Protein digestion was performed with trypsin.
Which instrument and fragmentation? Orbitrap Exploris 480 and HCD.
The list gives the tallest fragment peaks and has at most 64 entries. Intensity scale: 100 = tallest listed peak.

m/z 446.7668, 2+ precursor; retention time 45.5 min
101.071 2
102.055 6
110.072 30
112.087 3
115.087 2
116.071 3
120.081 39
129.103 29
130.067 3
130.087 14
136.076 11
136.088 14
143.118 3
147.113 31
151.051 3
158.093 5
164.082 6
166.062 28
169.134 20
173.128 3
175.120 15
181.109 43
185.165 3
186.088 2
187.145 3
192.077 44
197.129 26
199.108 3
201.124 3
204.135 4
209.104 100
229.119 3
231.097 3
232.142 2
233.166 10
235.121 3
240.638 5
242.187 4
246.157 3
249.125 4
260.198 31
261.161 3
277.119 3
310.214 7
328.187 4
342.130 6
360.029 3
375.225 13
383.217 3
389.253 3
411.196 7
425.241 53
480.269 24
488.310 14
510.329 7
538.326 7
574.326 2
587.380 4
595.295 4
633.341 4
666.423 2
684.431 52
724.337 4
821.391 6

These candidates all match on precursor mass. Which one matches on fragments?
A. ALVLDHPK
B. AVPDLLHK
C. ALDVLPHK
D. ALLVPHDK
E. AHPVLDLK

Best fit: E

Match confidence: very high, 99%
Peaks accounted for:
mz,ion
110.072,immonium H
129.103,y1-H2O
130.087,y1-NH3
147.113,y1
169.134,internal PV-CO
181.109,a2
197.129,internal PV
201.124,internal LD-CO
209.104,b2
229.119,internal LD
235.121,internal HP
242.187,y2-H2O
260.198,y2
310.214,internal PVL
328.187,internal VLD
375.225,y3
425.241,internal PVLD
488.310,y4
538.326,internal PVLDL
587.380,y5
633.341,b6
666.423,y6-H2O
684.431,y6